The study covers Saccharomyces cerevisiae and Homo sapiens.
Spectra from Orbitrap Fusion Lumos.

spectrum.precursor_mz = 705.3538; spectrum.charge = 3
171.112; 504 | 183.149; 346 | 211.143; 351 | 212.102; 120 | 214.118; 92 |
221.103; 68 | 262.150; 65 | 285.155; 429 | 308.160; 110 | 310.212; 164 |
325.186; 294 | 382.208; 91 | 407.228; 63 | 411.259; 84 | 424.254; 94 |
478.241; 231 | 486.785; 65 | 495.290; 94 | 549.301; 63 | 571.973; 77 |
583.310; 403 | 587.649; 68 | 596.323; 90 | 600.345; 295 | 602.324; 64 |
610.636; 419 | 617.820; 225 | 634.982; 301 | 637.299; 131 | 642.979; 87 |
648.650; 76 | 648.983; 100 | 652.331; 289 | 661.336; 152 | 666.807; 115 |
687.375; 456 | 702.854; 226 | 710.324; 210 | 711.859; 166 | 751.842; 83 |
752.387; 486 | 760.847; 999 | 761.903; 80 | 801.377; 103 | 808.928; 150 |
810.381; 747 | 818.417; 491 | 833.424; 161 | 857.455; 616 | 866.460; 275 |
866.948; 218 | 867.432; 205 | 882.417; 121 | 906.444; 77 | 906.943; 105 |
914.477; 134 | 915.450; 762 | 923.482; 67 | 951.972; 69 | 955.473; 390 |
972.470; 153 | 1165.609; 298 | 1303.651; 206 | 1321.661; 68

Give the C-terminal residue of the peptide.
R = arginine.

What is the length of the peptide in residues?
The peptide is 19 residues long.

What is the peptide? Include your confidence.
AVNPLVTSS(+79.97)PIHMSPLQSR
Probability: 98%
Competing matches: nothing close

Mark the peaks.
171.11	b2+
183.15	internal PL-CO
211.14	internal PL
212.10	internal NP
214.12	internal VN
262.15	y2+
285.16	b3+
310.21	internal PLV
325.19	internal NPL
382.21	b4+
411.26	internal PLVT
424.25	internal VNPL
478.24	y8++
495.29	b5+
583.31	y10++
600.35	y5+
610.64	y16+++
617.82	y11-H3PO4++
648.65	y17+++
648.98	y17+++ M+1
661.34	y12-H3PO4++
666.81	y11++
687.38	y6+
710.32	y12++
711.86	y13-H3PO4++
751.84	y13-H2O++
760.85	y13++
810.38	y14++
818.42	y7+
866.46	y16-H3PO4++
866.95	y16-H3PO4++ M+1
906.44	y16-H2O++
906.94	y16-NH3++
915.45	y16++
923.48	y17-H3PO4++
955.47	y8+
972.47	y17++
1165.61	y10+
1321.66	y12-H3PO4+